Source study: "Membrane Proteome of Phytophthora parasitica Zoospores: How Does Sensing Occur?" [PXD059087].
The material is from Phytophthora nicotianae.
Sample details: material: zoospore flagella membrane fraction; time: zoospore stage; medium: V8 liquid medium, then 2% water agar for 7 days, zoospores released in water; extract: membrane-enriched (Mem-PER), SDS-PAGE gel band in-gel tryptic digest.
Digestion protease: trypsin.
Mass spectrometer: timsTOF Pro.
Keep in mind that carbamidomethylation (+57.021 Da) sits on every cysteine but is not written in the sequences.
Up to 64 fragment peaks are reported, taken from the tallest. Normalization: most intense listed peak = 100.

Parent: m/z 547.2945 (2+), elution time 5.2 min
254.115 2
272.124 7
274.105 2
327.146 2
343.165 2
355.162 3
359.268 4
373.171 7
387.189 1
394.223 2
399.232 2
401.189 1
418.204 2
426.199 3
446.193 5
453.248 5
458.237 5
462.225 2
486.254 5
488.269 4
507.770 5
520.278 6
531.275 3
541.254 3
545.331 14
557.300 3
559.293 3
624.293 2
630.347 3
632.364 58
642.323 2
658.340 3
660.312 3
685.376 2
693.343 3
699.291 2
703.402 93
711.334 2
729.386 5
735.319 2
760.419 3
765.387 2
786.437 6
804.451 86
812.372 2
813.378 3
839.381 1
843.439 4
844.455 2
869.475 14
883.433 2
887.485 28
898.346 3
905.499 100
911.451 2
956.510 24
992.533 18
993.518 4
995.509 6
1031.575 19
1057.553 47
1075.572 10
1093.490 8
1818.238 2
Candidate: TSTTASGELVK [99%]
Modifications: none | Calculated monoisotopic mass: 1092.5663 Da | Precursor mass error: +7.5 ppm | Matched intensity: 64% | Cleavages seen: 7 of 10 | From protein: Uncharacterized protein (L916_20610, W2HU90) | Organism: Phytophthora nicotianae | Order not fixed by the main ion series: G7-E8, L9-K11
Peak identities: 272.124: b_3-18; 274.105: internal-SGE; 359.268: y_3; 373.171: b_4-18; 387.189: internal-SGEL; 453.248: y_9(2+); 462.225: b_5; 545.331: y_5; 632.364: y_6; 703.402: y_7; 735.319: b_8; 786.437: y_8-18; 804.451: y_8; 887.485: y_9-18; 905.499: y_9; 992.533: y_10